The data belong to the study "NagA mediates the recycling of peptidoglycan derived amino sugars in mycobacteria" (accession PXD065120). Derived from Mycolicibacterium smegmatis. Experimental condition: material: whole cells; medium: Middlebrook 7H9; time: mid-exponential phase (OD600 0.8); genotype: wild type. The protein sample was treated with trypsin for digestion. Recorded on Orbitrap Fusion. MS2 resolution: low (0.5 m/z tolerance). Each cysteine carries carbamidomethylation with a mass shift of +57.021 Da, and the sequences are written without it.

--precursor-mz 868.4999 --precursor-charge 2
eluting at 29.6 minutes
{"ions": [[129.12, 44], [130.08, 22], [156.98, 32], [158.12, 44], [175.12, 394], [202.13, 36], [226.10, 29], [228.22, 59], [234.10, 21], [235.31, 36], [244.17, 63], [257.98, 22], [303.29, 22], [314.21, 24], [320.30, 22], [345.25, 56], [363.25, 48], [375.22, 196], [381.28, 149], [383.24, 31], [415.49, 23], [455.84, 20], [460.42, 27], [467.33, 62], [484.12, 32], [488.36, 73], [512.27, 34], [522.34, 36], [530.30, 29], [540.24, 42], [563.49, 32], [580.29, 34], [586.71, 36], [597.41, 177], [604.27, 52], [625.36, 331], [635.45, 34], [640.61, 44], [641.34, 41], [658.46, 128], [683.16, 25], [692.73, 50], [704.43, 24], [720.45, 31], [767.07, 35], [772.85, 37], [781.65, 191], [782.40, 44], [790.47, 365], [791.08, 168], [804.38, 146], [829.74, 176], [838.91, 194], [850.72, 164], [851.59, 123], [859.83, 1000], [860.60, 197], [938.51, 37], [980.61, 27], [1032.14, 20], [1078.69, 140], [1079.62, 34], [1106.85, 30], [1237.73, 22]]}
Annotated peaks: 175.12 y1 | 658.46 y5 | 790.47 y14(2+) | 383.24 b3 | 1078.69 b10 | 158.12 y1-NH3 | 314.21 y2-NH3 | 641.34 y5-NH3 | 1237.73 y11-NH3 | 129.12 a1 | 781.65 b14(2+) or y14-H2O(2+) | 859.83 precursor-H2O(2+) | 1079.62 b10+i
Candidate peptides:
* RLIVHSSVADEVVRR - 90%
Mods: none; Elemental formula: C74H130N26O22; Error: -0.0 ppm; Explained intensity: 42%; Bond coverage: 4 of 14; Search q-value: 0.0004; Source protein: aldehyde dehydrogenase (NAD(+)) (pcd, I7G4T8); Location: 321-335; Organism: Mycolicibacterium smegmatis; Order taken from the database: V4-D10, E11-R14